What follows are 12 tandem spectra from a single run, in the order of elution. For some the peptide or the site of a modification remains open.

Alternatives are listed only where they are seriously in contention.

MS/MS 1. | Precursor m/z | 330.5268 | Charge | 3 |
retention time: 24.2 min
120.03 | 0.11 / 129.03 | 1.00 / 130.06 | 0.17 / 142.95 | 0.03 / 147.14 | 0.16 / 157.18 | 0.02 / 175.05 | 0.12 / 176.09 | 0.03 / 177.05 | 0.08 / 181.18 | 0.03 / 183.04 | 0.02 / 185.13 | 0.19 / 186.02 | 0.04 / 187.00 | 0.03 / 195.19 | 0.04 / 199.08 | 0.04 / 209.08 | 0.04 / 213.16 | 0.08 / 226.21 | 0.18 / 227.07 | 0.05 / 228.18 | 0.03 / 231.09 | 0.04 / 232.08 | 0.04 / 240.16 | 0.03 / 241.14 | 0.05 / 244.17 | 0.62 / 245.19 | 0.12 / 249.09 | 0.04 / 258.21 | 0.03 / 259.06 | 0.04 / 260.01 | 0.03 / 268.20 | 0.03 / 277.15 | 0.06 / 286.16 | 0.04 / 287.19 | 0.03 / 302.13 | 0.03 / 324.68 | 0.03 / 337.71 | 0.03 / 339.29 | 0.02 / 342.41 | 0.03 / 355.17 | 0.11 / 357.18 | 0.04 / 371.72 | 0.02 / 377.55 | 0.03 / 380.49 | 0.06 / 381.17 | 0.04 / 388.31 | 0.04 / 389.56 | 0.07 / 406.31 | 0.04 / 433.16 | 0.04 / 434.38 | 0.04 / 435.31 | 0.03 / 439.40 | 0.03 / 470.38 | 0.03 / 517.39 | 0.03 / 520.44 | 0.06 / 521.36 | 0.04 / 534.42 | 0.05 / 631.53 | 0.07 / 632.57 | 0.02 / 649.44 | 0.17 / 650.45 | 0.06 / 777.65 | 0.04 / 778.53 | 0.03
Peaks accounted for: 147.14 = y1 +K, 244.17 = y2 +P, 649.44 = y5 +EFE, 213.16 = b2 +LV, 470.38 = b4 +KE, 129.03 = y1-H2O, 226.21 = y2-H2O, 355.17 = y3-H2O, 195.19 = b2-H2O, 185.13 = a2, 120.03 = imm(F), 650.45 = y5 13C
Proposed peptide: LVKEFEPK
Est. probability: 90%
Residues the ladder does not order: L1-V2, F5-E6

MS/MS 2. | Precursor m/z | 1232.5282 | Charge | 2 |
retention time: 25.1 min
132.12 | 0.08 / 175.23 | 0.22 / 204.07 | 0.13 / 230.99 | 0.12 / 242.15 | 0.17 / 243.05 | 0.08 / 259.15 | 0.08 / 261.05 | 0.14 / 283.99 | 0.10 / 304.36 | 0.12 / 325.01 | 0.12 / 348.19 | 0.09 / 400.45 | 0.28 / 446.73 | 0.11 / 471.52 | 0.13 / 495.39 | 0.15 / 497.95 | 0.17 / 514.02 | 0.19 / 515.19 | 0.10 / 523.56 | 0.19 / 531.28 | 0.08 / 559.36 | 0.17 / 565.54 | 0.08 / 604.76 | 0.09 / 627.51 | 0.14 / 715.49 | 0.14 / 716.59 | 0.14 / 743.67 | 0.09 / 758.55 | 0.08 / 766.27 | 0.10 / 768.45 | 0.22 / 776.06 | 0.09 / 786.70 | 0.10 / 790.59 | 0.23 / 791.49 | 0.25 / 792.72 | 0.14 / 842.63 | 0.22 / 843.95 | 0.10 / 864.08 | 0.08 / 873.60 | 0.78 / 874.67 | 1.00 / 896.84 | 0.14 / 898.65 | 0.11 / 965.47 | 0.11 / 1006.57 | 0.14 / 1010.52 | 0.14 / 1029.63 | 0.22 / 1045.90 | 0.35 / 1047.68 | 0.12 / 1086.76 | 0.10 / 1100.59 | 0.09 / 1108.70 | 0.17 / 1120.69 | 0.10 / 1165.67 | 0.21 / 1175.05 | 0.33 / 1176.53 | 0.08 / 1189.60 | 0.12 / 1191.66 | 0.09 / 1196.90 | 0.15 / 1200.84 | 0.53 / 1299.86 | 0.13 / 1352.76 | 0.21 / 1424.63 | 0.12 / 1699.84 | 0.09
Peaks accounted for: none made
Proposed peptide: no peptide assigned

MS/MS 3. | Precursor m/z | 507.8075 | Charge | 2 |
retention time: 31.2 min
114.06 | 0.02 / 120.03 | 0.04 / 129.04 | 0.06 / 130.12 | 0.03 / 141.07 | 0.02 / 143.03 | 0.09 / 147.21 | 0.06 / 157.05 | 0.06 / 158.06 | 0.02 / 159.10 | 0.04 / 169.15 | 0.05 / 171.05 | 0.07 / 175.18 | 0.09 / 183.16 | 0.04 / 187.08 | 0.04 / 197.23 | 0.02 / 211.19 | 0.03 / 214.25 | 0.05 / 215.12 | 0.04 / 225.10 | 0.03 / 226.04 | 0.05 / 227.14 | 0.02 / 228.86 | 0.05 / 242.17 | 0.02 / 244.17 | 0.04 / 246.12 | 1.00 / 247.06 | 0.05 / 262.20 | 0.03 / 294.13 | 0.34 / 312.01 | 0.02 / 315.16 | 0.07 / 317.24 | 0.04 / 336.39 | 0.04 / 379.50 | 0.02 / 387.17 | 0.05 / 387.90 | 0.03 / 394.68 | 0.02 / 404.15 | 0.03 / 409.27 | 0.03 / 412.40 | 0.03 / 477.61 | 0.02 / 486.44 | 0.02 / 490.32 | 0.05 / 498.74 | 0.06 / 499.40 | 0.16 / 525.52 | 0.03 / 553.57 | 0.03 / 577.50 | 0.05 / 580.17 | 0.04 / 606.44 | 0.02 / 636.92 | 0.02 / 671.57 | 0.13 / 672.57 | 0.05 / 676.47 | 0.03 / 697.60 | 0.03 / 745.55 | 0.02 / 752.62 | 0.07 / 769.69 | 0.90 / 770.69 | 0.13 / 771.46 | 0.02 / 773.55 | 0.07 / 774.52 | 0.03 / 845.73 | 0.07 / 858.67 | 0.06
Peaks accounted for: 175.18 = y1 +R, 246.12 = y2 +A, 745.55 = y7, 858.67 = y8 +L, 553.57 = b5, 769.69 = b7 +TD, 671.57 = y6-NH3, 672.57 = y6-NH3 13C, 770.69 = b7 13C
Proposed peptide: RLGIITDAR
Est. probability: 45%
Other candidates: another sequence or form, probability 55%

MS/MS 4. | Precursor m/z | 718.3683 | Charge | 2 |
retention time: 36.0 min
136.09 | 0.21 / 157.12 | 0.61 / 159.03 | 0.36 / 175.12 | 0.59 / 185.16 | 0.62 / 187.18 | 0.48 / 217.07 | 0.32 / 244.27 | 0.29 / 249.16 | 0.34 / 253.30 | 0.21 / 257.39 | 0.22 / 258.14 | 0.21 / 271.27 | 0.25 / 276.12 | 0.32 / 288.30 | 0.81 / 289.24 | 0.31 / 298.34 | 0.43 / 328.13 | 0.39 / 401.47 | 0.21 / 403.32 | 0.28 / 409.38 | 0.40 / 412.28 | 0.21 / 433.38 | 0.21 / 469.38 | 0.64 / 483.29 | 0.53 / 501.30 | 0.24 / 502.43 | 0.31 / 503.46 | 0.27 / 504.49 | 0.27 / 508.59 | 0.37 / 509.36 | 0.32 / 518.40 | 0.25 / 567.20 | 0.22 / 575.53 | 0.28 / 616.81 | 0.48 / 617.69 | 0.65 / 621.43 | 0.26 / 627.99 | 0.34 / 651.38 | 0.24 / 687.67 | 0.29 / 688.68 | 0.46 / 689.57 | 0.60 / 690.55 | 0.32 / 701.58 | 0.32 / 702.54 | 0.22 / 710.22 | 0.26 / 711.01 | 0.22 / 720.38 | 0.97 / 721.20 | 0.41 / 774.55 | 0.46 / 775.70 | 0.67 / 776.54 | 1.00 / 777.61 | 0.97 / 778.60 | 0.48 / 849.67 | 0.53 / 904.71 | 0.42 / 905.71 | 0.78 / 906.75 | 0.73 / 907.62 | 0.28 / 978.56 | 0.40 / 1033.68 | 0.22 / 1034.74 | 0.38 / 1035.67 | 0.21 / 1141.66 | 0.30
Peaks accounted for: 175.12 = y1 +R, 1033.68 = y9, 403.32 = b4, 502.43 = b5 +V, 157.12 = y1-H2O, 271.27 = y2-NH3, 401.47 = y7-H2O 2+, 288.30 = y2 or b3
Proposed peptide: LSSDVDEITSTIR
Est. probability: 45%
Other candidates: another sequence or form, probability 55%

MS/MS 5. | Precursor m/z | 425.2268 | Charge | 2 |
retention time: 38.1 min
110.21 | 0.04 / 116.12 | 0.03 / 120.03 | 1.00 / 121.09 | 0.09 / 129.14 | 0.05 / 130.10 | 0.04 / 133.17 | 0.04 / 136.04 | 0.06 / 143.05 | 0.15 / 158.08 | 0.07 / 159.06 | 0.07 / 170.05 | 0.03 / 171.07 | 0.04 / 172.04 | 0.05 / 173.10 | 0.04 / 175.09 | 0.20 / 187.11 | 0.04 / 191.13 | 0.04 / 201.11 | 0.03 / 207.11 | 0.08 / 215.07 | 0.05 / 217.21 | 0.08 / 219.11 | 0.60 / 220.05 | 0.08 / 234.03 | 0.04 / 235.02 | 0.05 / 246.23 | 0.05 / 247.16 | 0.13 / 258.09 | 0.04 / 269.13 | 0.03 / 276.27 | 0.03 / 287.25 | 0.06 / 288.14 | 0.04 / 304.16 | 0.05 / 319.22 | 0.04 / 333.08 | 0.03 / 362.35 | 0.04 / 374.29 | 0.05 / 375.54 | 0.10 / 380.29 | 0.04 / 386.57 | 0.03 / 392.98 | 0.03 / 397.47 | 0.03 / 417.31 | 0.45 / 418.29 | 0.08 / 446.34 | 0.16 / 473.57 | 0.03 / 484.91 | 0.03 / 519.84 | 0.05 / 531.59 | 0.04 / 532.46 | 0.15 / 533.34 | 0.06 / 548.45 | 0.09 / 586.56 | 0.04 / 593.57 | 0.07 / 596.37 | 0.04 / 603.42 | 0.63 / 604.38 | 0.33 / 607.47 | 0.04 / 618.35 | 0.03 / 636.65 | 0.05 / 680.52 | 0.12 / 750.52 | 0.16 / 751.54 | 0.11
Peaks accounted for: 175.09 = y1 +R, 304.16 = y2 +E, 417.31 = y3 +I, 532.46 = y4 +D, 603.42 = y5 +A, 750.52 = y6 +F, 247.16 = b2 +VF, 287.25 = y2-NH3, 219.11 = a2, 120.03 = imm(F), 418.29 = y3 13C, 533.34 = y4 13C, 604.38 = y5 13C
Proposed peptide: VFADIER
Est. probability: 95%
Residues the ladder does not order: none

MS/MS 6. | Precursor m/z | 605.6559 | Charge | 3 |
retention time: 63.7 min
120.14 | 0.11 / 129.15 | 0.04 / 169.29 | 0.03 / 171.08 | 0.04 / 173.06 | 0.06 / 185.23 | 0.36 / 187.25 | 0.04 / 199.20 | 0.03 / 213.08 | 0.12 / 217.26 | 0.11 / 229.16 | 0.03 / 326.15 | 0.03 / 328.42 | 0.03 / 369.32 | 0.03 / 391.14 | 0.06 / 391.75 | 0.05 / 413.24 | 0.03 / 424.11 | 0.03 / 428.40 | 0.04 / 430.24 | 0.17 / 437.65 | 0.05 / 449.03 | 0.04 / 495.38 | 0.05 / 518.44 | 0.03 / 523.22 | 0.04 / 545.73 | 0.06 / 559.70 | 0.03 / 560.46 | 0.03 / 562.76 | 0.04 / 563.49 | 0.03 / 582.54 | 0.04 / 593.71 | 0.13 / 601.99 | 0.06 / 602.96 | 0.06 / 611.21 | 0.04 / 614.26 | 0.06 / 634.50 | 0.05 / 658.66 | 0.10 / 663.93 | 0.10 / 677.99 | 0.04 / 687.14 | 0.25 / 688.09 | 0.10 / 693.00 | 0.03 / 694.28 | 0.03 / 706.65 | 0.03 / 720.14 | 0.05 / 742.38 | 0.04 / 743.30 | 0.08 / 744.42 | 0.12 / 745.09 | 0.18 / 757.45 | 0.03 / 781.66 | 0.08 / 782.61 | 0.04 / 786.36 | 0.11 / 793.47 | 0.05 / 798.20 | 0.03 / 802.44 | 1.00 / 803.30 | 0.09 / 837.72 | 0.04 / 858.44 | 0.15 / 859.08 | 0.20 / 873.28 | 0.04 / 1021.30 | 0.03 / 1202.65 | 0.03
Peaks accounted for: 430.24 = y4, 634.50 = y6 +GF, 495.38 = y11 2+, 658.66 = y14 2+ +GLR, 687.14 = y15 2+ +G, 858.44 = y18 2+ +LDD, 213.08 = b2 +VL, 413.24 = y4-NH3, 185.23 = a2, 744.42 = y16 2+ or y8-H2O, 120.14 = imm(F)
Proposed peptide: VLDDGGLRGLGGAGFPTGR
Est. probability: 70%
Other candidates: another sequence or form, probability 30%

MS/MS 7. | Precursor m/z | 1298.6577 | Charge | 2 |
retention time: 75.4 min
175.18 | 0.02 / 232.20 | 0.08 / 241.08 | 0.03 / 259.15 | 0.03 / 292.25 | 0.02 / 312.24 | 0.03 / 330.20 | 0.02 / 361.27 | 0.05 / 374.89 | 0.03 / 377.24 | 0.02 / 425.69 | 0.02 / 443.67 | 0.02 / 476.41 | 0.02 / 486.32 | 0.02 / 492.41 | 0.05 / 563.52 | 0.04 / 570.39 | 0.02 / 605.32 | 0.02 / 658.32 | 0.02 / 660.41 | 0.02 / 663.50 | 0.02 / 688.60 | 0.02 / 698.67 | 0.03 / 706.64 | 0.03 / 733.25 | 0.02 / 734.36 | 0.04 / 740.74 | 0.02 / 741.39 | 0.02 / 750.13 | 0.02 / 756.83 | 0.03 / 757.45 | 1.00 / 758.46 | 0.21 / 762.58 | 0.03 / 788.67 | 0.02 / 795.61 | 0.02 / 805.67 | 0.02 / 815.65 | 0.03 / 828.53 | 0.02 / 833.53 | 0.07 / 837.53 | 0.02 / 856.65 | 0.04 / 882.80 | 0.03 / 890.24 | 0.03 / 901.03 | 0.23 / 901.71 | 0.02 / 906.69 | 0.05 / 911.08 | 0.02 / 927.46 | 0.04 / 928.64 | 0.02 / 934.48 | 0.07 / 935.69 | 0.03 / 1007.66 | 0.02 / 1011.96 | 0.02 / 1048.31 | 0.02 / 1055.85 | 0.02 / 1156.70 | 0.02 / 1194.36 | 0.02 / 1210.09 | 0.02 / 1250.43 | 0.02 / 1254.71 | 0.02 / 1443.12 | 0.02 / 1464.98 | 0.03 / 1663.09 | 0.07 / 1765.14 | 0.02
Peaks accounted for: 175.18 = y1 +R, 232.20 = y2 +G, 361.27 = y3 +E, 492.41 = y4 +M, 563.52 = y5 +A, 660.41 = y6 +P, 757.45 = y7 +P, 856.65 = y8 +V, 927.46 = y9 +A, 1254.71 = y12 +QAQ, 1464.98 = y14 +PI, 1663.09 = y16 +PT, 882.80 = y17 2+ +T, 734.36 = b7, 833.53 = b8 +V, 934.48 = b9 +T, 815.65 = b8-H2O, 805.67 = a8, 906.69 = a9, 758.46 = y7 13C, 928.64 = y9 13C
Proposed peptide: ALEEAGYVTPTPIQAQAVPPAMEGR
Est. probability: 99%
Residues the ladder does not order: A1-Y7, P10-T11, P12-I13, Q14-Q16

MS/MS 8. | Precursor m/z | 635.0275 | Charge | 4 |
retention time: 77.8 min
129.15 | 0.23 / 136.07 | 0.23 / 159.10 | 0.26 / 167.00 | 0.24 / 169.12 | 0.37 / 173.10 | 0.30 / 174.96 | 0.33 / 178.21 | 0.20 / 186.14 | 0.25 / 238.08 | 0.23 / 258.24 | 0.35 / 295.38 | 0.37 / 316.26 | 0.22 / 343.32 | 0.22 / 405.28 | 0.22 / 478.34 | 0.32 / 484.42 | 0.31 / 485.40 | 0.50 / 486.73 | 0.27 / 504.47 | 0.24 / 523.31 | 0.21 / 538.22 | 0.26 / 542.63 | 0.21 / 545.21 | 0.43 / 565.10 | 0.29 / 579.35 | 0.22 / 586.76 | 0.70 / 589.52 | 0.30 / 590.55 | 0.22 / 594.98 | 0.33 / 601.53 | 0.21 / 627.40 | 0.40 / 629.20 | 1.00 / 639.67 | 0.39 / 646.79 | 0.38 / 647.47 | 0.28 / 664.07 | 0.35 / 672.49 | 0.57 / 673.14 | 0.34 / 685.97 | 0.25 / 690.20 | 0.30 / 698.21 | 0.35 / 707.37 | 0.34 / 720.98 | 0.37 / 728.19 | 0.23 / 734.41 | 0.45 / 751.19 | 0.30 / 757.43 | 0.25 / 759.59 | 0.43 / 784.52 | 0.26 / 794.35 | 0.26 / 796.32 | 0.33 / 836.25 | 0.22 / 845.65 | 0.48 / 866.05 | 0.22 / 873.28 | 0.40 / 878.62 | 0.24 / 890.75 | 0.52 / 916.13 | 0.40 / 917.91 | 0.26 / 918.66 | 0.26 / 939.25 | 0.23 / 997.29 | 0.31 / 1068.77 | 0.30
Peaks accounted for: none made
Proposed peptide: unassigned

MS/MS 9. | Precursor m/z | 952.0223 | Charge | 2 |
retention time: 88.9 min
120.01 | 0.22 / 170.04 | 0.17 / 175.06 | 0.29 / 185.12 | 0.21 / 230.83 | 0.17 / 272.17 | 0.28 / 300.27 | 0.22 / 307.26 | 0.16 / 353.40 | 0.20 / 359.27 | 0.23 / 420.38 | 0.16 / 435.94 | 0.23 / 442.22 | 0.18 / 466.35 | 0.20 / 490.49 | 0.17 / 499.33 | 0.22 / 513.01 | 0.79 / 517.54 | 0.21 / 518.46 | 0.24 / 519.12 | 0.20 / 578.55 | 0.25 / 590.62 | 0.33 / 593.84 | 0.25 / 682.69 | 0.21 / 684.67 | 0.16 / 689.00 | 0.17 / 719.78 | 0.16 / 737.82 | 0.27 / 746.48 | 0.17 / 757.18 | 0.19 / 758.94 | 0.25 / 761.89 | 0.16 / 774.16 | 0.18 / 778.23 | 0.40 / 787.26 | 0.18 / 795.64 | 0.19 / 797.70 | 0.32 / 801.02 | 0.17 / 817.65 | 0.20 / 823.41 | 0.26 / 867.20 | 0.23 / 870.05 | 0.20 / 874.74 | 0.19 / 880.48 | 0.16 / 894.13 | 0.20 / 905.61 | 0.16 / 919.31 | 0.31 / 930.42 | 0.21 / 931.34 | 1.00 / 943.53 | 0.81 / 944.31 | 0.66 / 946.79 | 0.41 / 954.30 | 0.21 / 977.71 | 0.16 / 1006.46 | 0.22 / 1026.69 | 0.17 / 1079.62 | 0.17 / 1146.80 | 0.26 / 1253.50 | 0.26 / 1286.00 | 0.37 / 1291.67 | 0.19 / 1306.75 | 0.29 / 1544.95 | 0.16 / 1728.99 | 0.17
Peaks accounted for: none made
Proposed peptide: no reliable match

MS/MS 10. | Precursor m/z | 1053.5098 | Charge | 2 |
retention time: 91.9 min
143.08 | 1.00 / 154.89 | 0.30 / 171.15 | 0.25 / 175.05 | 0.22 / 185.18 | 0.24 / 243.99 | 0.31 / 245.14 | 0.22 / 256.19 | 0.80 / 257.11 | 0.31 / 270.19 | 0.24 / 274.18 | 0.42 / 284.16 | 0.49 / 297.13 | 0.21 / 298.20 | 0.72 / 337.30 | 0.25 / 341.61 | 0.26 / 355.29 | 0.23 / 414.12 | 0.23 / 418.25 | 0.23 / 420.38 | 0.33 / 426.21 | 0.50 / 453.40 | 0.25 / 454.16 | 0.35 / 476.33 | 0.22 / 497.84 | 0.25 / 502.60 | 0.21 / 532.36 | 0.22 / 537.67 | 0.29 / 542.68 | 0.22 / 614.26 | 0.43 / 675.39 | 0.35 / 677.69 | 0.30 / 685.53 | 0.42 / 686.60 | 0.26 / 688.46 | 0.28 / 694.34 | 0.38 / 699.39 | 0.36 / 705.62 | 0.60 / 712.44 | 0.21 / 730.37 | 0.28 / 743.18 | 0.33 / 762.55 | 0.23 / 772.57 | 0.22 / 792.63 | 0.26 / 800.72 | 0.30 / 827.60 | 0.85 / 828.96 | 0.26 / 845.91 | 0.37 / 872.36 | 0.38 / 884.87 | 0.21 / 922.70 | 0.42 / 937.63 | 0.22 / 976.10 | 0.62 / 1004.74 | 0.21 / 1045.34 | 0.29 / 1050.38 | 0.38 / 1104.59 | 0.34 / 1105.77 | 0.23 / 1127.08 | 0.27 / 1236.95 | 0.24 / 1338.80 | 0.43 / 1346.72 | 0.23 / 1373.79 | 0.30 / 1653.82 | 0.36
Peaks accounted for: none made
Proposed peptide: no peptide assigned

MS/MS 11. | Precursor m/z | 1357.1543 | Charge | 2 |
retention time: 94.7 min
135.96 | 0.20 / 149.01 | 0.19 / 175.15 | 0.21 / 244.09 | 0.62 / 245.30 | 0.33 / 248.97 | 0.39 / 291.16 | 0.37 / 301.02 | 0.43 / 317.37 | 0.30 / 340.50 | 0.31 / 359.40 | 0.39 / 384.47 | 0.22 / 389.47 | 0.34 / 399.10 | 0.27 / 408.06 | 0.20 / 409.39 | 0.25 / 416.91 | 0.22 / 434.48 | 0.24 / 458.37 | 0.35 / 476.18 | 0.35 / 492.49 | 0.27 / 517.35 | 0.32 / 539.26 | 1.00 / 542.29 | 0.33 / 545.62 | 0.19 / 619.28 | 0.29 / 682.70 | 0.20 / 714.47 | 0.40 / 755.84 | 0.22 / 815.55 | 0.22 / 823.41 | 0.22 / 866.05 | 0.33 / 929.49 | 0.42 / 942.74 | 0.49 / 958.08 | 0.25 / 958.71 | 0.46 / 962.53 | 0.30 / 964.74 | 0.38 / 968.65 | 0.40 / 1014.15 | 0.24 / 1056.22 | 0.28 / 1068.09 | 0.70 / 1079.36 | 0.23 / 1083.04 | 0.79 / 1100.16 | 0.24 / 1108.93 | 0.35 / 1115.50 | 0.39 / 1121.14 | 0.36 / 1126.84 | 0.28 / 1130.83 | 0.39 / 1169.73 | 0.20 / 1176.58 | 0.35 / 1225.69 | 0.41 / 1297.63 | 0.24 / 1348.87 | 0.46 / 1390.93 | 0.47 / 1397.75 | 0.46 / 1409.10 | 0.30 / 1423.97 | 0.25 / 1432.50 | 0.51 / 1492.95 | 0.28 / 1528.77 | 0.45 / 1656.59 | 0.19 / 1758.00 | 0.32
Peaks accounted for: none made
Proposed peptide: no confident match

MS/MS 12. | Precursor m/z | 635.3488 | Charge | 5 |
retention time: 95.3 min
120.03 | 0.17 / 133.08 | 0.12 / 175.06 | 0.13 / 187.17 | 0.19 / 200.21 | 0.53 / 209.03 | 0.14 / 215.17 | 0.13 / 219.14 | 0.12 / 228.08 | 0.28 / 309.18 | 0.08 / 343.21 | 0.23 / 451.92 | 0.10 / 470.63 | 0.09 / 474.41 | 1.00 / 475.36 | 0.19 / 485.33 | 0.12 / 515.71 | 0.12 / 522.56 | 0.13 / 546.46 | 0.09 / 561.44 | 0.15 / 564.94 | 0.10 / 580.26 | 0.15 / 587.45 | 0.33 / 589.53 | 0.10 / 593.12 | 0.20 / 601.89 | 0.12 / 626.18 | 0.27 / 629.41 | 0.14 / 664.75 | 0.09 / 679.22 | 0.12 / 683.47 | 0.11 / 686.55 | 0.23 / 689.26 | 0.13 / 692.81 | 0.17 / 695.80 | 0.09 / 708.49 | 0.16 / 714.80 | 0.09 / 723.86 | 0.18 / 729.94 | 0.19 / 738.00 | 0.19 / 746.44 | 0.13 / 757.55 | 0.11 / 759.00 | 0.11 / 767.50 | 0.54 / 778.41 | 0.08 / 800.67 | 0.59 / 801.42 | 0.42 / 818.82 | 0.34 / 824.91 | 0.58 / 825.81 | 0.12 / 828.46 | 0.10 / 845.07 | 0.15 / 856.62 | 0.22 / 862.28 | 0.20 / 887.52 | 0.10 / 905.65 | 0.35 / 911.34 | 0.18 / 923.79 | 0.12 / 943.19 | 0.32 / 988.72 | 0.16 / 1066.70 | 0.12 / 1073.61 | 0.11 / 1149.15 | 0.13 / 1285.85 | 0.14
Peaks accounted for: 175.06 = y1 +R, 474.41 = y4 +GLE, 587.45 = y5 +L, 757.55 = y7 +GL, 856.62 = y8 +V, 767.50 = y20 3+, 824.91 = y22 3+ +AT, 228.08 = b2 +NL, 343.21 = b3 +D, 683.47 = y6-NH3, 200.21 = a2, 988.72 = y17 2+ or b17 2+, 120.03 = imm(F), 475.36 = y4 13C
Proposed peptide: NLDVFLATILPAERERHPDEVGLLGLER
Est. probability: 98%
Residues the ladder does not order: N1-L2, V4-L6, A7-T8, I9-E20, G22-L23, G25-E27

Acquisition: The origin of the sample is Methylorubrum extorquens PA1. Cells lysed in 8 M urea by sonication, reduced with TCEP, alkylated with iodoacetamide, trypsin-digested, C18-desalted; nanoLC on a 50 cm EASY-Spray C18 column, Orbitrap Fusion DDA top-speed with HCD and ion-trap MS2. Recorded for this sample: strain: PA1; material: bacterial cells. The protease here was trypsin. Spectra were acquired by HCD fragmentation; the instrument was Orbitrap Fusion. Low-resolution MS/MS; allow 0.5 m/z on fragment masses.